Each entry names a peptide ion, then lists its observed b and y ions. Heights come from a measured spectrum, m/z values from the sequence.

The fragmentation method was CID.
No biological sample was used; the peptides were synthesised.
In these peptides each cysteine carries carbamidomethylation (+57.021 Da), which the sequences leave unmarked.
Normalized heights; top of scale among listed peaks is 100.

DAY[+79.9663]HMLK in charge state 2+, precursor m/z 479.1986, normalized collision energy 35
147.113 8 y1
187.071 5 b2
260.197 9 y2
349.604 5 b5++
386.167 48 y5++
391.237 16 y3
421.685 100 y6++
430.101 8 b3
528.296 21 y4
567.160 10 b4
698.200 24 b5
771.326 44 y5
811.284 59 b6

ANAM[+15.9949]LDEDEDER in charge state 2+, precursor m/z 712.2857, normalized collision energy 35
257.124 9 b3
304.162 26 y2
404.160 18 b4
419.188 13 y3
454.167 2 y7++
517.244 22 b5
548.231 14 y4
584.227 19 y9++
619.746 77 y10++
632.271 16 b6
663.258 42 y5
676.767 13 y11++
761.313 9 b7
792.301 36 y6
876.340 8 b8
907.328 100 y7
1005.383 6 b9
1020.412 73 y8
1120.410 17 b10
1167.447 25 y9
1238.484 12 y10
1249.453 3 b11

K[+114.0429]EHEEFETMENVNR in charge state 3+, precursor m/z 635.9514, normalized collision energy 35
255.127 2 b3++
289.162 19 y2
316.162 1 y5++
372.188 5 b2
381.682 11 y6++
384.170 5 b5++
388.230 19 y3
432.206 19 y7++
457.704 20 b6++
496.727 6 y8++
502.273 70 y4
509.247 5 b3
522.225 71 b7++
570.261 8 y9++
572.749 100 b8++
631.316 28 y5
699.304 1 y11++
702.790 49 b10++
759.812 28 b11++
762.356 33 y6
767.332 16 b5
809.346 29 b12++
832.354 1 y13++
863.404 27 y7
866.368 19 b13++
914.400 13 b6
992.447 4 y8
1043.443 20 b7
1144.491 8 b8
1275.531 1 b9

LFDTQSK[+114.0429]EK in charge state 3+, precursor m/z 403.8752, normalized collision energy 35
147.113 2 y1
259.650 1 y3++
261.160 21 b2
276.155 9 y2
303.166 10 y4++
367.196 4 y5++
376.187 5 b3
417.719 7 y6++
475.233 100 y7++
477.234 5 b4
518.293 9 y3
532.256 2 b8++
548.767 88 y8++
605.325 27 y4
733.384 3 y5

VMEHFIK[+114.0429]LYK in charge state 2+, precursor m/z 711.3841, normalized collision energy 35
231.116 8 b2
310.176 32 y2
360.159 4 b3
379.189 2 b6++
389.745 5 y5++
423.260 23 y3
463.279 3 y6++
497.218 27 b4
500.258 8 b7++
531.808 100 y7++
556.800 9 b8++
596.330 47 y8++
638.331 41 b9++
644.286 61 b5
661.850 81 y9++
665.398 78 y4
757.370 49 b6
778.482 56 y5
925.551 92 y6
999.508 26 b7
1062.609 45 y7
1112.592 34 b8
1191.652 28 y8
1275.655 47 b9
1322.693 1 y9

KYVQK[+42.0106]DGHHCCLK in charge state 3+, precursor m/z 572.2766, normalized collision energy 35
260.197 2 y2
292.166 2 b2
359.162 7 y5++
391.234 1 b3
420.228 2 y3
427.692 3 y6++
456.202 52 y7++
499.756 5 b8++
513.716 2 y8++
519.293 1 b4
580.258 6 y4
598.769 3 y9++
648.301 2 b10++
662.798 7 y10++
689.398 1 b5
712.332 44 y11++
717.317 15 y5
728.316 4 b11++
784.858 30 b12++
793.864 100 y12++
804.425 25 b6
861.446 1 b7
911.397 2 y7
998.505 4 b8